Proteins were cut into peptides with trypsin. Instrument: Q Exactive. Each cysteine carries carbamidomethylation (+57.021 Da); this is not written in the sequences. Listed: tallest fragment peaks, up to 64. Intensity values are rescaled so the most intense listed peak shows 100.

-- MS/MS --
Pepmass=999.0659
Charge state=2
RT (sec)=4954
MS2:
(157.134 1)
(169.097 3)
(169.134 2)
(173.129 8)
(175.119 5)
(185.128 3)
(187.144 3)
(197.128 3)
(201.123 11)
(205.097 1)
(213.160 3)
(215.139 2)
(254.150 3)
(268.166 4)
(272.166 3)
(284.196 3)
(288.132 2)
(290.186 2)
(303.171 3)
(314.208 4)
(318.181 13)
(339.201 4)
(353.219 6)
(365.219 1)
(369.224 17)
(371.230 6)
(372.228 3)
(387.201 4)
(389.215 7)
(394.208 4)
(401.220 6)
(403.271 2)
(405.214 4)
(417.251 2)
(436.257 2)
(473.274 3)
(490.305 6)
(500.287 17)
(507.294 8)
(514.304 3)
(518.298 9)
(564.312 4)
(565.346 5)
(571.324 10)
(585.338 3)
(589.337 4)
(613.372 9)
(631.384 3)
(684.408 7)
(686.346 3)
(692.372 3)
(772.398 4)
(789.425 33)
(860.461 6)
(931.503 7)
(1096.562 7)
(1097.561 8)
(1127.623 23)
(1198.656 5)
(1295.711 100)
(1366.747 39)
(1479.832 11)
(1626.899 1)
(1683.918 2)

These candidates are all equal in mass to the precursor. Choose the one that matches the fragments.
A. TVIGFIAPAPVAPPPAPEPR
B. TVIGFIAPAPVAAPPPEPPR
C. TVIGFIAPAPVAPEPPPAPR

Candidate B, TVIGFIAPAPVAAPPPEPPR. b and y ions matched in the spectrum: 17 for A, 19 for B and 16 for C.

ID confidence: 99%
Identified fragments:
175.12: y1
369.22: y3
692.37: y6
789.43: y7
860.46: y8
931.50: y9
1127.62: y11
564.31: y11^2+
1198.66: y12
1295.71: y13
1366.75: y14
1479.83: y15
1626.90: y16
1683.92: y17
201.12: b2
314.21: b3
371.23: b4
518.30: b5
631.38: b6
772.40: y7-17
353.22: b4-18
500.29: b5-18
613.37: b6-18
684.41: b7-18
173.13: a2
490.31: a5
157.13: int IA-28
169.10: int AP
169.13: int PV-28
185.13: int IA
197.13: int PV
205.10: int GF
213.16: int VI
268.17: int APV
318.18: int IGF
339.20: int APVA
365.22: int PAPV
417.25: int VIGF
436.26: int PAPVA
507.29: int PAPVAA